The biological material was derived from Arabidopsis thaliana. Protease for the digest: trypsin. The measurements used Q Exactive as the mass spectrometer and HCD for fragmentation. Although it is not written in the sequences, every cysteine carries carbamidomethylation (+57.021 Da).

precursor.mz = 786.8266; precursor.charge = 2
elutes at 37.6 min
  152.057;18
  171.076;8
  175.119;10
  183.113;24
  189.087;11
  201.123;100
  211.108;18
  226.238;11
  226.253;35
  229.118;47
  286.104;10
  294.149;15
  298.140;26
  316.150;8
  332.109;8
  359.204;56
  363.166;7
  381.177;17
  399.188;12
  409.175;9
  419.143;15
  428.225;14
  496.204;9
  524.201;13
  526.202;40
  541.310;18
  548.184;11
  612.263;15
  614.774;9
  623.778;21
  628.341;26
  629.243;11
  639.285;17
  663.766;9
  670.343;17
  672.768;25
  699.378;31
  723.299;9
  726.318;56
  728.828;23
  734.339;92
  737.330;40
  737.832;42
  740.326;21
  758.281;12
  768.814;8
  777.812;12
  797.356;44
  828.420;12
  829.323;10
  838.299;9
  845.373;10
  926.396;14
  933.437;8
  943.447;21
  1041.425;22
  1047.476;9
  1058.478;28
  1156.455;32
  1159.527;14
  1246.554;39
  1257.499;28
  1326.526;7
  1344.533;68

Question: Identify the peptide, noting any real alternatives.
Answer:
#1 EVSTDDEASLS(ph)PSR [0.95]

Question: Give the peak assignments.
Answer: int. ST-H2O at 171.076 | y1+ at 175.119 | int. ST at 189.087 | a2+ at 201.123 | b2-H2O+ at 211.108 | b2+ at 229.118 | b3-H2O+ at 298.140 | b3+ at 316.150 | int. TDD at 332.109 | y3+ at 359.204 | int. STDD at 419.143 | y4-H3PO4+ at 428.225 | y4+ at 526.202 | y5-H3PO4+ at 541.310 | y12-H3PO4++ at 623.778 | y6-H3PO4+ at 628.341 | y5+ at 639.285 | y12-H2O++ at 663.766 | y12++ at 672.768 | y7-H3PO4+ at 699.378 | y6+ at 726.318 | precursor-H3PO4++ at 737.832 | b7-H2O+ at 758.281 | precursor-H2O++ at 777.812 | y7+ at 797.356 | y8-H3PO4+ at 828.420 | b8-H2O+ at 829.323 | y8+ at 926.396 | y9-H3PO4+ at 943.447 | y9+ at 1041.425 | y10-H3PO4+ at 1058.478 | y10+ at 1156.455 | y11-H3PO4+ at 1159.527 | y12-H3PO4+ at 1246.554 | y11+ at 1257.499 | y12-H2O+ at 1326.526 | y12+ at 1344.533

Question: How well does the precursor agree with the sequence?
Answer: The mass error is +2.2 ppm, as the calculated m/z is 786.8249.

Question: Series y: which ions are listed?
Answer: y1, y3, y4, y5, y6, y7, y8, y9, y10, y11 and y12.

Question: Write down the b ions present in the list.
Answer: b2 and b3.

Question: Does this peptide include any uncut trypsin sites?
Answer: No missed sites.